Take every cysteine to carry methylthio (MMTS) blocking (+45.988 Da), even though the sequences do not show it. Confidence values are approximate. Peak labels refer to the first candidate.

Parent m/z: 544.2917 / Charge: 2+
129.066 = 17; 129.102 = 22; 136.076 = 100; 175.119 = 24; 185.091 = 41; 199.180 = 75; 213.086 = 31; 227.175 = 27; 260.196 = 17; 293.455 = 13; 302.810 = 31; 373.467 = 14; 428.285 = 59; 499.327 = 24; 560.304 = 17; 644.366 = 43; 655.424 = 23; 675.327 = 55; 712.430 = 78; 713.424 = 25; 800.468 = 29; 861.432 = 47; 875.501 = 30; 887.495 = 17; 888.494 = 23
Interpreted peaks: y2 +LK (260.196), y4 +PA (428.285), y5 +A (499.327), y7 +GV (655.424), y8 +G (712.430), y9 +Y (875.501), b2 +DP (213.086), y1-H2O (129.102), a2 (185.091), imm(Y) (136.076)
Peptide candidates:
#1 DPYGGVAPALK, 0.99
PTMs: none; Monoisotopic mass: 1086.5710 Da; Mass error: -1.9 ppm; Intensity explained: 48%; Backbone bonds with an ion: 6 of 10; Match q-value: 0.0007; Source protein: Butyrophilin subfamily 2 member A1 (BTN2A1, Q7KYR7); Protein's organism: Homo sapiens

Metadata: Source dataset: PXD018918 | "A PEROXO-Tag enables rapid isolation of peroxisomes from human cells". This one is from Homo sapiens. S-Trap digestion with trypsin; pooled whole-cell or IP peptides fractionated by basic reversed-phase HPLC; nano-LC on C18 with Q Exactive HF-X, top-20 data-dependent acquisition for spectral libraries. Conditions of this sample: strain: HEK293T; material: whole-cell lysate; extract: none (whole-cell digest); pool: Control-PEROXO and HA-PEROXO cells combined, high pH fractionated. Digestion enzyme: trypsin. MS used: Q Exactive HF-X.